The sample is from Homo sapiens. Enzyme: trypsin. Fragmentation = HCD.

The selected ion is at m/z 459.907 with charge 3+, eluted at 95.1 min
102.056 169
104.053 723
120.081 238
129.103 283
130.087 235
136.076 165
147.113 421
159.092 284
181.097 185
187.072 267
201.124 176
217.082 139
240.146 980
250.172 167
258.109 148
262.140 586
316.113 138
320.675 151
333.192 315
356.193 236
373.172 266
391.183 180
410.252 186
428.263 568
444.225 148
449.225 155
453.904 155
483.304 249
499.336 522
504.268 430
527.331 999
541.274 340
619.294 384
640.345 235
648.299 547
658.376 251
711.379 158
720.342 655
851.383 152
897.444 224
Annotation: y1 = 147.113; y2 = 262.140; y3 = 391.183; y4 = 504.268; y5 = 619.294; y6 = 720.342; y7 = 851.383; b4 = 428.263; b5 = 527.331; b6 = 658.376; y1-18 = 129.103; y1-17 = 130.087; y3-18 = 373.172; b4-18 = 410.252; a5 = 499.336; prec-18^3 = 453.904; TV internal = 201.124; TD internal = 217.082; imm(E) = 102.056; imm(M) = 104.053
Suggested sequence: GRLTVMTDLEDK (prob. 0.99)
Chemical formula: C57H100N16O21S
Monoisotopic mass: 1376.6970 Da
Matched intensity: 58%
Bond coverage: 8 of 11
Organism: Homo sapiens
Observed mass: 1376.699 Da
Order taken from the database: G1-T4